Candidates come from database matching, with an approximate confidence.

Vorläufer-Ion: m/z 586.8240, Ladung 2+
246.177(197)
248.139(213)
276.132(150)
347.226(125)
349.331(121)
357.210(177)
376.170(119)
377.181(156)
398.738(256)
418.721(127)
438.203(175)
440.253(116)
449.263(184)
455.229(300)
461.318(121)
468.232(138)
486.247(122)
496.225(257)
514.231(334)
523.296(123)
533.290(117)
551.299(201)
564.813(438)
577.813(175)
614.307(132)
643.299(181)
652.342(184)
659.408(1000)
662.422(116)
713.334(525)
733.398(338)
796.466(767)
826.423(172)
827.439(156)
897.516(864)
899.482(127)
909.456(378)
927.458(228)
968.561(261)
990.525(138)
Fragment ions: 246.18 is y2 +VK, 347.23 is y3 +T, 659.41 is y7, 796.47 is y8 +H, 398.74 is y8^2, 897.52 is y9 +T, 449.26 is y9^2, 968.56 is y10 +A, 276.13 is b2 +[Carbamidomethyl]-FA, 377.18 is b3 +T, 514.23 is b4 +H, 713.33 is b7 +GAA, 826.42 is b8 +L, 927.46 is b9 +T, 440.25 is y9-H2O^2, 496.23 is b4-H2O, 909.46 is b9-H2O, 455.23 is b9-H2O^2, 248.14 is a2, 486.25 is a4, 577.81 is precursor-H2O^2, 357.21 is int AALT
Call: [Carbamidomethyl]-FATHGAALTVK [highly likely, 90%]
PTMs: carbamidomethylation on the N-terminus; Chemical formula: C53H85N15O15; Cleavages seen: 7 of 10; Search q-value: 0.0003; Neutral mass: 1171.633 Da

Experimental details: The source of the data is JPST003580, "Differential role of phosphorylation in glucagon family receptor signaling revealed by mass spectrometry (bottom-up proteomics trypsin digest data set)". The origin of the sample is Homo sapiens. Recorded for this sample: strain: FreeStyle 293-F; material: cells; treatment: biotinylated GCGR antagonist; dose: 1 µM; time: 10 min. Cleavage enzyme: trypsin.